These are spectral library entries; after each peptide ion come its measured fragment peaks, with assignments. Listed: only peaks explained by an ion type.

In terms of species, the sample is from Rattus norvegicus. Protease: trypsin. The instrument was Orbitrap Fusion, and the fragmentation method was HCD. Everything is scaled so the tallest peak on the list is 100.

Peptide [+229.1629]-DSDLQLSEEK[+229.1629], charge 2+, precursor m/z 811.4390
547.256 = 100% b3
230.170 = 59% cleaved tag
788.398 = 39% b5
376.276 = 24% y1
660.340 = 21% b4
345.197 = 21% b1
721.393 = 15% y4
760.403 = 15% a5
505.318 = 13% y2
834.477 = 11% y5
432.229 = 9% b2
901.482 = 9% b6
404.234 = 8% a2
634.361 = 7% y3
632.345 = 6% a4
1075.619 = 6% y7
988.515 = 5% b7
1117.556 = 4% b8
873.487 = 4% a6
970.502 = 4% b7-H2O
962.535 = 4% y6
487.308 = 3% y2-H2O
529.245 = 3% b3-H2O
242.149 = 3% int LQ
945.508 = 3% y6-NH3
329.182 = 3% int QLS
1089.560 = 3% a8
1246.600 = 3% b9
1277.681 = 3% y9
1099.544 = 3% b8-H2O
316.150 = 2% int SDL
201.123 = 2% int LS
616.348 = 2% y3-H2O
229.118 = 2% int DL
960.522 = 2% a7
770.386 = 2% b5-H2O
703.382 = 2% y4-H2O
Chance of being right: 0.99

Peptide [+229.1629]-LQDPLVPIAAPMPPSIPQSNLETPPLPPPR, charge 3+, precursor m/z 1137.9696
586.340 = 100% b3
796.477 = 70% b5
895.545 = 64% b6
466.277 = 54% y4
773.466 = 34% y7
282.145 = 30% int PPS
282.181 = 29% int PIA
183.149 = 28% int PL-CO
768.482 = 28% a5
867.551 = 23% a6
264.134 = 22% int PPS-H2O
230.170 = 22% cleaved tag
343.254 = 20% b1
1543.828 = 20% y14 13C
449.251 = 20% y4-NH3
683.393 = 18% b4
1542.826 = 18% y14
471.313 = 16% b2
211.144 = 15% int PL
395.229 = 14% int PPSI
352.198 = 12% y3-NH3
226.118 = 12% int PQ
353.218 = 10% int PIAA
369.225 = 9% y3
874.513 = 9% y8
195.113 = 9% int PP
315.259 = 7% a1
201.105 = 7% int PM-CO
272.172 = 7% y2
185.092 = 6% int PS
255.145 = 6% y2-NH3
175.119 = 6% y1
308.197 = 6% int PPL
313.151 = 6% int PQS
1317.717 = 6% y12
427.193 = 6% int PQSN
1105.682 = 6% b8
167.118 = 6% int PP-CO
1247.755 = 6% b10
167.081 = 5% int PS-H2O
756.442 = 5% y7-NH3
229.100 = 5% int PM
1176.721 = 5% b9
540.277 = 5% int PQSNL
405.250 = 4% int PPLP
676.414 = 4% y6
443.318 = 4% a2
1003.558 = 4% y9
Chance of being right: 0.99

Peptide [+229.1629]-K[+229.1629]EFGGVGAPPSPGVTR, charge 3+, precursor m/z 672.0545
567.339 = 100% b7(2+)
230.170 = 76% cleaved tag
810.445 = 53% y8
713.393 = 53% y7
489.295 = 53% b5(2+)
602.858 = 41% b8(2+)
529.309 = 31% y5
538.829 = 25% b6(2+)
175.119 = 24% y1
1133.670 = 19% b7
938.504 = 19% y10
358.739 = 18% b2(2+)
460.783 = 18% b4(2+)
977.581 = 17% b5
793.419 = 16% y8-NH3
405.727 = 15% y8(2+)
1204.707 = 15% b8
616.341 = 14% y6
1176.713 = 14% a8
512.282 = 13% y5-NH3
254.150 = 13% int PGV
265.158 = 12% y5(2+)
282.144 = 12% int PPS
587.428 = 10% b1
1151.613 = 10% y13
155.081 = 10% int PG
157.097 = 8% int GV
1298.684 = 8% y14
432.274 = 7% b3(2+)
1427.723 = 7% y15
158.092 = 7% y1-NH3
357.200 = 7% y7(2+)
716.470 = 7% b2
259.139 = 7% y2-NH3
1048.656 = 7% a6
185.092 = 7% int PS
1076.647 = 6% b6
355.197 = 6% int PGVT
Chance of being right: 0.99

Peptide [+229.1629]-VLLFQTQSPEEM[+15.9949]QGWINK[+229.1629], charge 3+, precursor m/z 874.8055
555.407 = 100% b3
230.170 = 81% cleaved tag
442.323 = 75% b2
490.319 = 68% y2
702.476 = 51% b4
603.403 = 44% y3
329.239 = 41% b1
830.534 = 38% b5
376.276 = 33% y1
846.504 = 25% y5
120.081 = 24% imm. F
227.102 = 23% int PE
356.145 = 19% int PEE
199.107 = 18% int PE-CO
931.583 = 16% b6
301.244 = 15% a1
1059.640 = 13% b7
789.482 = 13% y4
159.091 = 11% imm. W
913.571 = 10% b6-H2O
674.480 = 10% a4
527.412 = 9% a3
473.292 = 8% y2-NH3
1146.672 = 8% b8
212.103 = 8% int QT-H2O
974.562 = 8% y6
802.540 = 8% a5
414.328 = 7% a2
503.180 = 7% int PEEM[+15.9949]
167.081 = 6% int SP-H2O
314.135 = 6% int SPE
1041.628 = 6% b7-H2O
276.134 = 6% int FQ
230.113 = 6% int QT
957.538 = 5% y6-NH3
276.101 = 5% int M[+15.9949]Q
1118.677 = 5% a8
1057.598 = 5% y7-CH4SO
185.092 = 5% int SP
244.108 = 5% int GW
186.087 = 5% int QG
443.177 = 4% int SPEE
157.097 = 4% int SP-CO
333.122 = 4% int M[+15.9949]QG
259.092 = 4% int EE
Chance of being right: 0.99

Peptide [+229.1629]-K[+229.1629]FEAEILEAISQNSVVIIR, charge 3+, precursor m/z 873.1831
532.313 = 100% b5(2+)
588.855 = 41% b6(2+)
230.170 = 30% cleaved tag
1015.587 = 27% y9
432.274 = 24% b3(2+)
645.397 = 22% b7(2+)
709.919 = 21% b8(2+)
1063.618 = 20% b5
175.119 = 15% y1
467.792 = 15% b4(2+)
1199.708 = 12% y11
745.437 = 11% b9(2+)
120.081 = 10% imm. F
800.498 = 9% y7
1128.671 = 8% y10
934.575 = 7% b4
1328.752 = 7% y12
288.203 = 6% y2
500.355 = 6% y4
243.134 = 6% int EI
1176.701 = 6% b6
1035.621 = 5% a5
1441.836 = 5% y13
401.287 = 5% y3
863.540 = 5% b3
686.455 = 5% y6
928.558 = 4% y8
587.429 = 4% b1
314.171 = 4% int AEI
271.176 = 4% y2-NH3
201.123 = 3% int IS
Chance of being right: 0.99

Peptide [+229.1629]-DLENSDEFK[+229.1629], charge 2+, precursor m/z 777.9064
345.198 = 100% b1
230.170 = 99% cleaved tag
903.427 = 34% b6
587.325 = 30% b3
523.345 = 27% y2
430.287 = 26% a2
458.282 = 26% b2
376.277 = 22% y1
701.367 = 18% b4
652.388 = 15% y3
559.330 = 13% a3
1032.469 = 11% b7
634.379 = 9% y3-H2O
968.492 = 8% y6
854.448 = 8% y5
120.081 = 6% imm. F
767.414 = 6% y4
1004.473 = 5% a7
886.398 = 3% b6-NH3
1210.612 = 3% y8
243.134 = 3% int LE
Chance of being right: 0.99